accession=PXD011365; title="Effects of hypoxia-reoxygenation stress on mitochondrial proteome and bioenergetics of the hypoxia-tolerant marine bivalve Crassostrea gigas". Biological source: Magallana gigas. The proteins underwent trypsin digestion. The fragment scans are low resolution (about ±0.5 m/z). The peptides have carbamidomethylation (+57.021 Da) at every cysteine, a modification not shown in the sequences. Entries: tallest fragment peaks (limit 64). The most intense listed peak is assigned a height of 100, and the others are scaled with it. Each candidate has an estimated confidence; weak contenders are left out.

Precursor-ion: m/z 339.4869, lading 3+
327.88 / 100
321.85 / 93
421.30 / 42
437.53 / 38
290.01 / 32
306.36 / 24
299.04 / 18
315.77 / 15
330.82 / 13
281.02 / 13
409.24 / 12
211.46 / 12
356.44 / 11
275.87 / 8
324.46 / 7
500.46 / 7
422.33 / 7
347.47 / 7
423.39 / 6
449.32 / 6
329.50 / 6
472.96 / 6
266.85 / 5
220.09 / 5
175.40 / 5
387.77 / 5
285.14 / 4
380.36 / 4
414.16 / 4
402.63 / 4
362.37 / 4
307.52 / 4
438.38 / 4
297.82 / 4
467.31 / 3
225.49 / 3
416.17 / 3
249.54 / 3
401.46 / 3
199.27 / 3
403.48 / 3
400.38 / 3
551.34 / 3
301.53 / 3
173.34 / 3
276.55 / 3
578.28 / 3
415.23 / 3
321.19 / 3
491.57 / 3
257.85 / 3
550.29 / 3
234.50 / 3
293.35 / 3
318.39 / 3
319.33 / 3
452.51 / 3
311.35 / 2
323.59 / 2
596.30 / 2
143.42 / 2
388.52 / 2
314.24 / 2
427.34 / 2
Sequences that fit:
#1 EHISEDMR (0.99)
Modifications: none
Calculated monoisotopic mass: 1015.4393 Da
Intensity explained: 26%
Backbone bonds with an ion: 4 of 7
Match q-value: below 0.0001
Precursor neutral mass: 1015.439 Da
Peak labels:
y2	306.36
y3	421.30
y3^2	211.46
y4	550.29
b3	380.36
b4	467.31
b5	596.30
b5^2	299.04
b6^2	356.44
b5-H2O^2	290.01
y3 iso1	422.33